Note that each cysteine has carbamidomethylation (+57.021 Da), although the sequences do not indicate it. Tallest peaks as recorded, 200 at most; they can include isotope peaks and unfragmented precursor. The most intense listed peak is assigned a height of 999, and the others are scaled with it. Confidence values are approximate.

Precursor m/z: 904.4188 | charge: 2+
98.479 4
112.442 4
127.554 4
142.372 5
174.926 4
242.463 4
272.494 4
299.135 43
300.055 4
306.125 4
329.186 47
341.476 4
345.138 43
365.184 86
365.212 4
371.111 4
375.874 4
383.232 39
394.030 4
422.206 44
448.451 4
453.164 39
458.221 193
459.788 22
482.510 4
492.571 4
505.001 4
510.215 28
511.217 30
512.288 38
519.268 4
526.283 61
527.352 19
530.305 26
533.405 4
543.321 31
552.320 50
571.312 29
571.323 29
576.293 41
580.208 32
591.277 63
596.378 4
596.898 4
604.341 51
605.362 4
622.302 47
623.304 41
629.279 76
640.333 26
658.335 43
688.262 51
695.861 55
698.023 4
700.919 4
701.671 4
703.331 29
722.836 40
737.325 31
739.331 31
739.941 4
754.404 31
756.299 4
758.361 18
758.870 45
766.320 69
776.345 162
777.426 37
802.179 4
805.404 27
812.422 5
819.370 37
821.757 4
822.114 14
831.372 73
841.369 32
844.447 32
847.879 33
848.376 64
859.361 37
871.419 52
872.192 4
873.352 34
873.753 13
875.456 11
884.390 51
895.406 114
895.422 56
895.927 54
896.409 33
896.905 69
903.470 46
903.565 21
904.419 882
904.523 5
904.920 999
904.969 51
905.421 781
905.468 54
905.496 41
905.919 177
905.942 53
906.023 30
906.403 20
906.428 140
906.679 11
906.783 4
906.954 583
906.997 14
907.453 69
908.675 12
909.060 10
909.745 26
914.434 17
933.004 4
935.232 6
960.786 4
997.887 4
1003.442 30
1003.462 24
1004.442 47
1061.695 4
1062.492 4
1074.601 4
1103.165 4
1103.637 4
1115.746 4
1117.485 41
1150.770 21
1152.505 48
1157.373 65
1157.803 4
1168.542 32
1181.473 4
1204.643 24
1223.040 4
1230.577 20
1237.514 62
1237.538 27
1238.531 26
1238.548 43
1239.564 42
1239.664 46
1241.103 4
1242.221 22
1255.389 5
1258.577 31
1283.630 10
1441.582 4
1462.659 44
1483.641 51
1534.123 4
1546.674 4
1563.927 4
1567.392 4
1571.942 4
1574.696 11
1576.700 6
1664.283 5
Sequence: IGSAELSFEHDAWMSK
Estimated confidence: 99%
Also possible: none close
Modifications: none
Elemental formula: C80H118N20O26S
Theoretical neutral mass: 1806.8247 Da
Error: -0.9 ppm
Intensity explained: 51%
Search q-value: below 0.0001
From protein: Trafficking protein particle complex subunit 11 (TRAPPC11, Q7Z392)
Position in protein: 306-321
Species: Homo sapiens
Measured neutral mass: 1806.823 Da
Stretches of unproven order: S3-A4, E9-H10
Matched peaks:
b4 329.186
internal GSAE 345.138
y3 365.184
b5 458.221
b6 571.312
y5 622.302
b12++ 629.279
b7-H2O 640.333
b7 658.335
y6 737.325
b8 805.404
y14++ 819.370
b15++ 831.372
y15++ 847.879
y15++ 13C 848.376
parent-H2O++ 895.422
parent-H2O++ 13C 895.927
parent++ 904.419
parent++ 13C 904.920
parent++ 13C2 905.421
parent++ 13C3 905.919
y8 1003.442
b11-H2O 1168.542
y10 1237.538
y10 13C 1238.531
y12-NH3 1462.659
b14 1574.696

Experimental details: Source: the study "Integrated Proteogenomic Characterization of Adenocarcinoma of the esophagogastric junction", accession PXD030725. This sample is of Homo sapiens origin. Recorded for this sample: material: esophagogastric junction tissue. The sample was digested using trypsin. Measurements were performed with autoflex as the instrument.